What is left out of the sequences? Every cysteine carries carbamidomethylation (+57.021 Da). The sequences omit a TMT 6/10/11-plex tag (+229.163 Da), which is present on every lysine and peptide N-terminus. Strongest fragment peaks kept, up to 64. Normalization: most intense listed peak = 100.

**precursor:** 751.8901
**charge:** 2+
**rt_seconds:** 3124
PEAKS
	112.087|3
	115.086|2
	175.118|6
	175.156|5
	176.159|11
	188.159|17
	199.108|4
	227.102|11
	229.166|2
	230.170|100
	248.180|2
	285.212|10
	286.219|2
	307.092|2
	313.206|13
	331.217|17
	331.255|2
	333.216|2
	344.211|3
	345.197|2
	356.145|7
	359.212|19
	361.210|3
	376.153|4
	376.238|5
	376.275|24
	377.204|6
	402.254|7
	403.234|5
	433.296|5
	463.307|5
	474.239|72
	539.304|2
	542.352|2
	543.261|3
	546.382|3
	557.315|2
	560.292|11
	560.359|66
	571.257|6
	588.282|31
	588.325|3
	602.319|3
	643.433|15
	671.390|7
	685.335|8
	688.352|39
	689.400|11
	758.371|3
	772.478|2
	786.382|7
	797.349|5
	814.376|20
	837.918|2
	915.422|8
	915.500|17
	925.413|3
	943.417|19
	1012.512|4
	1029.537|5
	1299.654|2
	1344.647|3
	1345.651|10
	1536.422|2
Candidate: EDNPEEPSK
Reliability: 0.99
Share of listed intensity explained: 70%
Backbone bonds with an ion: 8 of 8
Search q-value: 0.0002
Protein match: Isoform 3 of Ligand-dependent corepressor (LCOR, Q96JN0-3)
Protein's organism: Homo sapiens
Measured neutral mass: 1501.766 Da
Stretches of unproven order: none
Ion assignments:
PE-CO internal 199.108
PE internal 227.102
intact tag 230.170
a1 331.217
PEE internal 356.145
b1 359.212
y1 376.275
y2 463.307
b2 474.239
y3-H2O 542.352
a3 560.292
y3 560.359
b3-NH3 571.257
b3 588.282
y4-H2O 671.390
b4 685.335
y4 689.400
a5 786.382
b5-NH3 797.349
b5 814.376
a6 915.422
y6 915.500
b6-H2O 925.413
b6 943.417
y7-NH3 1012.512
y7 1029.537

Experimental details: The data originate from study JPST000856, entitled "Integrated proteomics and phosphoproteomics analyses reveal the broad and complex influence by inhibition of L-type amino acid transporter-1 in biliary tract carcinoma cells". The sample was taken from Homo sapiens. Conditions of this sample: strain: KKU-213; material: biliary tract cancer cells; extract: whole proteome. Enzymatic digestion was performed using trypsin. Instrument = Q Exactive.